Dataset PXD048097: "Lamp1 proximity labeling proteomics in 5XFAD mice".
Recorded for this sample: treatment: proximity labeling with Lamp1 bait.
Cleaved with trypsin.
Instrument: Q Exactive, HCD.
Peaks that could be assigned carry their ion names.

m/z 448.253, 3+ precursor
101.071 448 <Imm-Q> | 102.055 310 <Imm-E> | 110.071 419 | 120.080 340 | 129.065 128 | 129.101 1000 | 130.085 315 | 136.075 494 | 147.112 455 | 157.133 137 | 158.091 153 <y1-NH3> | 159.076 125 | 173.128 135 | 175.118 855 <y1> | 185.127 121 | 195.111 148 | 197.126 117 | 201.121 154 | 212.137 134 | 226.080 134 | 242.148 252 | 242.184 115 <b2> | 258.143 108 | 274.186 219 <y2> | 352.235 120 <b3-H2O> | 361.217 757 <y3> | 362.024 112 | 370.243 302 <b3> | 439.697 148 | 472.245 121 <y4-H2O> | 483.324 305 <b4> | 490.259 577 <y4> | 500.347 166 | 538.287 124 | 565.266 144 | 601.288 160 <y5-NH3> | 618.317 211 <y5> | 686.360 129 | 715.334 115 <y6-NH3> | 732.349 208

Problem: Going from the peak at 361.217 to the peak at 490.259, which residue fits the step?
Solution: Observed 129.042, residue mass 129.043, matched to glutamate (E).

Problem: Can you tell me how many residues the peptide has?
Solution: It contains 11 residues.

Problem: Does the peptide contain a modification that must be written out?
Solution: No.

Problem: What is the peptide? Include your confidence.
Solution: KLQLQNQESVR (0.99)

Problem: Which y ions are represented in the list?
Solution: y1, y2, y3, y4 and y5.

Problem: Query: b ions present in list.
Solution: b2, b3 and b4.